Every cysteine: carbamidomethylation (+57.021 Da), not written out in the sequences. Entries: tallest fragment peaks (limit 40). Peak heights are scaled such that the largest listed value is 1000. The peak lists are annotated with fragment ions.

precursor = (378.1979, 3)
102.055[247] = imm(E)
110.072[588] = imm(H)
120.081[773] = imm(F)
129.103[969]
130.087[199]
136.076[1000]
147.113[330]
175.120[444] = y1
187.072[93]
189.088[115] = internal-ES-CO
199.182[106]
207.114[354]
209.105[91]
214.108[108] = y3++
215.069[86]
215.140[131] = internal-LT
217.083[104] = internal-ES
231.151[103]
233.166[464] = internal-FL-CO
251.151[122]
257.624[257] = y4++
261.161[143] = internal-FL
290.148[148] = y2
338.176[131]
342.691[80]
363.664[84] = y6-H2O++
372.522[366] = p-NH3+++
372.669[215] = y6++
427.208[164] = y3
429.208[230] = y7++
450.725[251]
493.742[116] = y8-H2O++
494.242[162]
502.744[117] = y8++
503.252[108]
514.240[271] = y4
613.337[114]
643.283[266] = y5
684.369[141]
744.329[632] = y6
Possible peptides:
#1 KFLTESHDR [0.99]
Modifications: none; Theoretical neutral mass: 1131.5673 Da; Precursor error: +4.1 ppm; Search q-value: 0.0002; Protein's organism: Mus musculus; Neutral mass: 1131.572 Da; Residues the ladder does not order: none

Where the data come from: The sample analysed here came from Mus musculus. Sample details: strain: C2C12; material: cells; treatment: lactate; dose: 50 mM; extract: anti-lactyl-lysine immunoprecipitation. The proteins had been digested by trypsin. The fragmentation method was HCD, and the measurements were made on Orbitrap Exploris 480.